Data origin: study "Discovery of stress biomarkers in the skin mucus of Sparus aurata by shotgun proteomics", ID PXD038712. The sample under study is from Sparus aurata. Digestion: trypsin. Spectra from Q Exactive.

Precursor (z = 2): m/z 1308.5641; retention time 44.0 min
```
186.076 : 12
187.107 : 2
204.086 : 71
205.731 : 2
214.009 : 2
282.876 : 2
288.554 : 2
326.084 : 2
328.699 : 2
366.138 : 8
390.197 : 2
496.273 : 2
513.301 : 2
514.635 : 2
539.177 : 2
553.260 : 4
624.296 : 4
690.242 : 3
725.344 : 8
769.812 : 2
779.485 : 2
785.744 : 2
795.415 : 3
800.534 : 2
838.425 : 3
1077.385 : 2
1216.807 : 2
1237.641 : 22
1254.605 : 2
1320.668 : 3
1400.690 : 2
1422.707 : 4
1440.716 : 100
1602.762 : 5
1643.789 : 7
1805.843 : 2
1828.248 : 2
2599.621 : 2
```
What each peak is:
mz,ion
390.197,y3
553.260,y4
624.296,y5
725.344,y6
838.425,y7
187.107,b2
513.301,b5
496.273,b5-NH3
186.076,HexNAc-H2O
204.086,HexNAc
366.138,HexHexNAc
1237.641,Y0
1440.716,Y1
1643.789,Y2
1805.843,Y3
Rank 1: SVVN[Glycan:HexNAc2Hex6]ITAYNEK (90%)
Chemical formula: C106H174N16O59
Error: +1.1 ppm
Intensity explained: 82%
Protein: Pro-cathepsin H (CTSH, A0A671XI91)
Location: 225-235
Taxon: Sparus aurata
Order not fixed by the main ion series: S1-V2, V3-N4, N9-K11